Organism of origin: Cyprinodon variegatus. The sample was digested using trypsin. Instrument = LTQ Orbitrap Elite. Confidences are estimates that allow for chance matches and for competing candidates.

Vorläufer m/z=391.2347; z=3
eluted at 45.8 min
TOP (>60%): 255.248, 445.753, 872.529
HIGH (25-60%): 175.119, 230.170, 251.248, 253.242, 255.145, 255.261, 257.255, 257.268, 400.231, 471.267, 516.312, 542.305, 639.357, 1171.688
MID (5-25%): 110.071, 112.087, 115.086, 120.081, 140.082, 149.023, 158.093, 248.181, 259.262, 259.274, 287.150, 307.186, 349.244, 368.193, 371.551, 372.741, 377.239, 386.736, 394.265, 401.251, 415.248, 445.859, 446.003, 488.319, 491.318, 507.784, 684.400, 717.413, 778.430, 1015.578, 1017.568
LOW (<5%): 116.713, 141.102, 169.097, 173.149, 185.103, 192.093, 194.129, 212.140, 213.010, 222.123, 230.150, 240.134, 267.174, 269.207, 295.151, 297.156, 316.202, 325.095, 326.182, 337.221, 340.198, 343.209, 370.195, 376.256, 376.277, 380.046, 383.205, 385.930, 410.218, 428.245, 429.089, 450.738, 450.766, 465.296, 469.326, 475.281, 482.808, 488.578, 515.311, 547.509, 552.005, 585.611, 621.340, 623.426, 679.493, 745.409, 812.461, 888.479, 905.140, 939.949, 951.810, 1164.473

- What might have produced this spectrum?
  (tmt)-FRPAAGAPR
Confidence: high

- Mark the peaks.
  * 112.087 = imm R-NH3
* 120.081 = imm F
* 158.093 = y(1)-NH3
* 175.119 = y(1)
* 230.170 = intact tag
* 240.134 = int(PAA)
* 255.145 = y(2)-NH3
* 267.174 = b(2)++
* 297.156 = int(PAAG)
* 307.186 = b(3)-NH3++
* 326.182 = y(3)-NH3
* 343.209 = y(3)
* 349.244 = a(1)
* 368.193 = int(PAAGA)
* 377.239 = b(1)
* 383.205 = y(4)-NH3
* 386.736 = b(5)++
* 400.231 = y(4)
* 415.248 = b(6)++
* 450.766 = b(7)++
* 471.267 = y(5)
* 516.312 = b(2)-NH3
* 542.305 = y(6)
* 639.357 = y(7)
* 684.400 = b(4)-NH3
* 778.430 = y(8)-NH3
* 812.461 = b(6)-NH3
* 1171.688 = precursor

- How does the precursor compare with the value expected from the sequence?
  By calculation the m/z is 391.2348, which means an error of -0.2 ppm.

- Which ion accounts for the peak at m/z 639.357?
  m/z 639.357 is identified as y(7), representing the last 7 residues (PAAGAPR), charge 1+.

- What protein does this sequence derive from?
  40S ribosomal protein S26 (A0A3Q2C6W4), residues 115 to 123.